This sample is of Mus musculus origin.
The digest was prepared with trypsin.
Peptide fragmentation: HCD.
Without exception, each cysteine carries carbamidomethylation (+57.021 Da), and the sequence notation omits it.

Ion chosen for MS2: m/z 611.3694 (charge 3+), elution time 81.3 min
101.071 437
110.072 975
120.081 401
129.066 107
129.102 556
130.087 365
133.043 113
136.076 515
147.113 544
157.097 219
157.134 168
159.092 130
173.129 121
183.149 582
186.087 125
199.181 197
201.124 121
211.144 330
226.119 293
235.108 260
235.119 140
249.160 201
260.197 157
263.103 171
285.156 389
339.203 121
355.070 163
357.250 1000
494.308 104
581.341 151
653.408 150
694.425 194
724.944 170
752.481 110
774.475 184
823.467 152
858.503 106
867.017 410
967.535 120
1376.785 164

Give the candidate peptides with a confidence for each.
VGQVIRVICILSHPIK
ID confidence: 99%

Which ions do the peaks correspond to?
147.113: y1+ +K, 260.197: y2+ +I, 357.250: y3+ +P, 494.308: y4+ +H, 581.341: y5+ +S, 694.425: y6+ +L, 967.535: y8+ +CI, 724.944: y12++, 774.475: y13++ +V, 867.017: y15++ +GQ, 157.097: b2+ +VG, 285.156: b3+ +Q, 653.408: b6+ +VIR, 752.481: b7+ +V, 130.087: y1-NH3+, 339.203: y6-NH3++, 858.503: y15-NH3++, 129.102: a2+, 173.129: int(LS-CO), 183.149: int(PI-CO), 186.087: int(GQ), 201.124: int(LS), 211.144: int(PI), 235.119: int(HP), 101.071: immonium Q, 110.072: immonium H, 133.043: immonium C(cam)

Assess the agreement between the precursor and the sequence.
Since the calculated m/z is 611.3695, the error works out to -0.1 ppm.

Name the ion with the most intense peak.
m/z 357.250 is assigned as y3+, that is, the last 3 residues (PIK), charge 1+.